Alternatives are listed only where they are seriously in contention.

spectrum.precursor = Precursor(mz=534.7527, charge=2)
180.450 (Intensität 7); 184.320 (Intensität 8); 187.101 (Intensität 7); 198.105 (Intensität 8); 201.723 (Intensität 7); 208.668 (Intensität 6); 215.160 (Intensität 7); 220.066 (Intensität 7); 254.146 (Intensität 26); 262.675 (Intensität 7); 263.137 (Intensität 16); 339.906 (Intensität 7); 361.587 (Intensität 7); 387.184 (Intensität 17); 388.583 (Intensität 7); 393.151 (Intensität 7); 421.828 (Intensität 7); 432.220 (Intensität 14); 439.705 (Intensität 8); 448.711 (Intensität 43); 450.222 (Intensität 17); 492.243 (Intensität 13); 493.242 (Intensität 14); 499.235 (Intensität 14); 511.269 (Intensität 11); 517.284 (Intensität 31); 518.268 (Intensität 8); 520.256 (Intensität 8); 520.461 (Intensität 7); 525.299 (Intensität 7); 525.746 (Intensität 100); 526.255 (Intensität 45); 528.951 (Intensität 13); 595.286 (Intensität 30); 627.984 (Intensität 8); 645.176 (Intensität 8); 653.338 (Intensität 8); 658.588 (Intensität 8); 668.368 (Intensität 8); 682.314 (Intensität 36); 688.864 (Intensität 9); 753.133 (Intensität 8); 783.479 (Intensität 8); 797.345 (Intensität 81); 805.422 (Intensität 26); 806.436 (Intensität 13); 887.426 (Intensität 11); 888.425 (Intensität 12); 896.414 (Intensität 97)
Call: ATVDSYHLY
Confidence: 99%
PTMs: none | Elemental formula: C49H69N11O16 | Monoisotopic mass: 1067.4924 Da | Mass error: -1.4 ppm | Intensity explained: 56% | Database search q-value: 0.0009 | Measured neutral mass: 1067.491 Da | Residues whose order the peaks leave open: H7-L8
What each peak is:
254.146	b_3-H2O
387.184	b_4
432.220	y_3
439.705	y_7-H2O^2+
448.711	y_7^2+
499.235	y_8^2+
525.746	parent-H2O^2+
595.286	y_4
682.314	y_5
797.345	y_6
887.426	b_8
888.425	b_8 isotope
896.414	y_7

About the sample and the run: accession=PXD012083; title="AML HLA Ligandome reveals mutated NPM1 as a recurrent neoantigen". Derived from Homo sapiens. The sample: material: peripheral blood mononuclear cells; clinical group: acute myeloid leukemia; extract: HLA-bound peptides (immunoprecipitation). Prep note: protease digestion skipped. Dissociation method: CID.